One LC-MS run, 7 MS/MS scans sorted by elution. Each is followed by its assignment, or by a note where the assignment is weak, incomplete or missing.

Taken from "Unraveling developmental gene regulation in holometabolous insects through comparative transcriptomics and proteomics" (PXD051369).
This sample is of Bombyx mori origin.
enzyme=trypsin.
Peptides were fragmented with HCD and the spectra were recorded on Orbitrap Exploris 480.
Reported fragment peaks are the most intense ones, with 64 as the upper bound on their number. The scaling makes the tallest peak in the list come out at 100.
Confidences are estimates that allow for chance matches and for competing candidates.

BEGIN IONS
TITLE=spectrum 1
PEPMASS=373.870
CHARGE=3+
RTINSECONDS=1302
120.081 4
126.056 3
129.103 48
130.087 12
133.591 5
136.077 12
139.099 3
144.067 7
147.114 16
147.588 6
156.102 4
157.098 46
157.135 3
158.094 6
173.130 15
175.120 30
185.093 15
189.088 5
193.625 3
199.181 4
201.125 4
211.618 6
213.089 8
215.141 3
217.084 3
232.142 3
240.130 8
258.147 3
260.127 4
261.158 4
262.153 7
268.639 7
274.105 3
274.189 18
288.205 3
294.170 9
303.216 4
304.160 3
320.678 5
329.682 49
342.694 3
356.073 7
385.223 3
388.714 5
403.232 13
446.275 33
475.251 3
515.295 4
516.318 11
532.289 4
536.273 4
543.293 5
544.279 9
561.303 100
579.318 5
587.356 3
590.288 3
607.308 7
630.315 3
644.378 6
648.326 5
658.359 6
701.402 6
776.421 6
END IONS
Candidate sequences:
  (+42.01)-TSIKEDEKK | 0.65
Observed mass: 1118.588 Da
Labelled peaks:
- 129.103: y1-H2O
- 130.087: y1-NH3
- 144.067: b1
- 147.114: y1
- 193.625: y3-H2O(2+)
- 213.089: b2-H2O
- 388.714: y6(2+)
- 630.315: y5-H2O
- 648.326: y5
- 776.421: y6

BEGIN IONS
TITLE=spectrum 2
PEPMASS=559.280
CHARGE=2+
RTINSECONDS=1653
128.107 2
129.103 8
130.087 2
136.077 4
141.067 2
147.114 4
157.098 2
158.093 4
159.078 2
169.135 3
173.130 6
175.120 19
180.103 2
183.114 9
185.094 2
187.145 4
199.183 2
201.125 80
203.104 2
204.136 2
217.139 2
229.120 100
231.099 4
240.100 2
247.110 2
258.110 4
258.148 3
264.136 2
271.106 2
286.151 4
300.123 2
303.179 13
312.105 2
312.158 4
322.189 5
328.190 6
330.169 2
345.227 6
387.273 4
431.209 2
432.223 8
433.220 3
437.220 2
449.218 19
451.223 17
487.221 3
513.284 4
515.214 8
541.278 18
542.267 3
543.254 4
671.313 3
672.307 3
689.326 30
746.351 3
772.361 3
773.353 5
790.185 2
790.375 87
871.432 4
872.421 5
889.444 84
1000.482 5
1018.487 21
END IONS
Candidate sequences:
  VEVTEQEQR | 0.99
Formula: C45H76N14O19
Bonds covered: 7 of 8
Taxon: Bombyx mori
Observed mass: 1116.545 Da
Labelled peaks:
- 158.093: y1-NH3
- 175.120: y1
- 201.125: a2
- 203.104: int. TE-CO
- 229.120: b2
- 231.099: int. TE
- 240.100: int. EQ-H2O
- 258.110: int. EQ
- 286.151: y2-NH3
- 303.179: y2
- 312.158: int. EVT-H2O
- 328.190: b3
- 330.169: int. EVT
- 432.223: y3
- 515.214: int. EQEQ
- 542.267: y4-H2O
- 543.254: y4-NH3
- 671.313: y5-H2O
- 689.326: y5
- 772.361: y6-H2O
- 773.353: y6-NH3
- 790.375: y6
- 871.432: y7-H2O
- 872.421: y7-NH3
- 889.444: y7
- 1000.482: y8-H2O
- 1018.487: y8

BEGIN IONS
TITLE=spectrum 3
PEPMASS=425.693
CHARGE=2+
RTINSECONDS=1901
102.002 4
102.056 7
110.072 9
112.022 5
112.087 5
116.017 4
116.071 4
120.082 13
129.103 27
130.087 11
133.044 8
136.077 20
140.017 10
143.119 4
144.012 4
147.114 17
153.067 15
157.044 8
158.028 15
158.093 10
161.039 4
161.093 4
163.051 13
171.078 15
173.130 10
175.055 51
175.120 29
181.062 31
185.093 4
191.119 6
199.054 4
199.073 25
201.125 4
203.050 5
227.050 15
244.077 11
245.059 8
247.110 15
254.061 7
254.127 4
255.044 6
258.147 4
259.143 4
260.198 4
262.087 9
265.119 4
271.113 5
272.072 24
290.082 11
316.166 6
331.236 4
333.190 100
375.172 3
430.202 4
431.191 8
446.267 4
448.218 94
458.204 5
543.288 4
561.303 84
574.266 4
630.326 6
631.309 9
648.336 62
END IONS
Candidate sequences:
  C(+57.02)ELDSAR | 0.75
Observed mass: 849.371 Da
Labelled peaks:
- 102.056: E immonium
- 112.087: R-NH3 immonium
- 133.044: a1
- 158.093: y1-NH3
- 175.120: y1
- 262.087: a2
- 272.072: b2-H2O
- 290.082: b2
- 316.166: y3-NH3
- 333.190: y3
- 375.172: a3
- 431.191: y4-NH3
- 448.218: y4
- 543.288: y5-H2O
- 561.303: y5

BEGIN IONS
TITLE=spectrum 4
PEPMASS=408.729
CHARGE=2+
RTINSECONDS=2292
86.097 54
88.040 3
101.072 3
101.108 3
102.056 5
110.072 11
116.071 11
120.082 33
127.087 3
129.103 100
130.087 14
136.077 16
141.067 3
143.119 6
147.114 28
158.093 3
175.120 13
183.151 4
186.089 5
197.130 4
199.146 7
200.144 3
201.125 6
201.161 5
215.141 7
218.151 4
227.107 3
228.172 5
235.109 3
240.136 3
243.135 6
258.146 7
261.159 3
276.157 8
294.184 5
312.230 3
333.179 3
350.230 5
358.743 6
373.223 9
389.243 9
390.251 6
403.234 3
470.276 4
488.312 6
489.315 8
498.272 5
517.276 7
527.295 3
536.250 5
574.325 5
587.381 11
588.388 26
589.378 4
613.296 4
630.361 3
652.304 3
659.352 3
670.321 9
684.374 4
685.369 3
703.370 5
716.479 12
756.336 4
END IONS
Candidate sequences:
  IELQDAK | 0.80
Observed mass: 815.443 Da
Labelled peaks:
- 86.097: L/I immonium
- 88.040: D immonium
- 101.072: Q immonium
- 101.108: K immonium
- 102.056: E immonium
- 129.103: y1-H2O
- 130.087: y1-NH3
- 147.114: y1
- 201.125: y2-NH3
- 215.141: a2
- 218.151: y2
- 243.135: b2
- 333.179: y3
- 574.325: y5
- 703.370: y6

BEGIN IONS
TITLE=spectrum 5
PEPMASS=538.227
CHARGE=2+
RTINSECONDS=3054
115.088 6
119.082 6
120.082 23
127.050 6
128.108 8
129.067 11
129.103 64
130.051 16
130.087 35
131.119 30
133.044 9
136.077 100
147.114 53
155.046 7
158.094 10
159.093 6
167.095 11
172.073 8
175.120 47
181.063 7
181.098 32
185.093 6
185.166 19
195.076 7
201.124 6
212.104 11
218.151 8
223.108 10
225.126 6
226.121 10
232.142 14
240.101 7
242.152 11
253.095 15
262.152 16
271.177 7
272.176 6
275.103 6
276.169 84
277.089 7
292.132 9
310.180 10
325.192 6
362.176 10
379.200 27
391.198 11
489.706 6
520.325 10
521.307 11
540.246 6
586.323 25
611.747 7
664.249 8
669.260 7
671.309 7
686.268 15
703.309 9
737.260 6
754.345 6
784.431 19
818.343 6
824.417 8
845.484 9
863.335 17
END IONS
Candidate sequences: unknown
Observed mass: 1074.439 Da

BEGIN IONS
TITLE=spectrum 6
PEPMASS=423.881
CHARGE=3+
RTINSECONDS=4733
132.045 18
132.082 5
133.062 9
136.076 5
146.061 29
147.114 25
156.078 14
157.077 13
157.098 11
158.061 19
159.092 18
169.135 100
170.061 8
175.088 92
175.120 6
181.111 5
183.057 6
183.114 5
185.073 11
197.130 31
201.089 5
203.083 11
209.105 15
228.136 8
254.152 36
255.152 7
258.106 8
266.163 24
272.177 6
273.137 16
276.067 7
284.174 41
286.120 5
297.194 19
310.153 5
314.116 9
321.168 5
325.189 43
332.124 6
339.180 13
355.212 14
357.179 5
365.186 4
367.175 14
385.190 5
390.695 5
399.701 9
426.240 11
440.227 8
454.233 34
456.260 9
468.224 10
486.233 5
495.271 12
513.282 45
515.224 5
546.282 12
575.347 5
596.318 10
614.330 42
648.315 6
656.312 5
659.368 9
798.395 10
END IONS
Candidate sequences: unknown
Observed mass: 1268.621 Da

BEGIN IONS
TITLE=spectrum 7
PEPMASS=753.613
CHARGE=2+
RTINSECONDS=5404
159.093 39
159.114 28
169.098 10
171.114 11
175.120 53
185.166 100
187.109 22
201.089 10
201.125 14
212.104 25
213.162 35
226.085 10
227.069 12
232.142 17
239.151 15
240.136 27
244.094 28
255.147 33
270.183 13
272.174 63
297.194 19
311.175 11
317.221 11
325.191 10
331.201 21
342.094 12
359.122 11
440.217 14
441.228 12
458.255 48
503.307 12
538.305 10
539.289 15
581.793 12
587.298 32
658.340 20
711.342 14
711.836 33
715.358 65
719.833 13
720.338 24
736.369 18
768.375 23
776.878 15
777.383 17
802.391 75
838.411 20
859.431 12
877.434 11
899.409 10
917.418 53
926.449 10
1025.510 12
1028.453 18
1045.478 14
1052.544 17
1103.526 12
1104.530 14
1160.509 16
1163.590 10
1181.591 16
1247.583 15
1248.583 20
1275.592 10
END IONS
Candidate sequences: unidentified
Observed mass: 1505.211 Da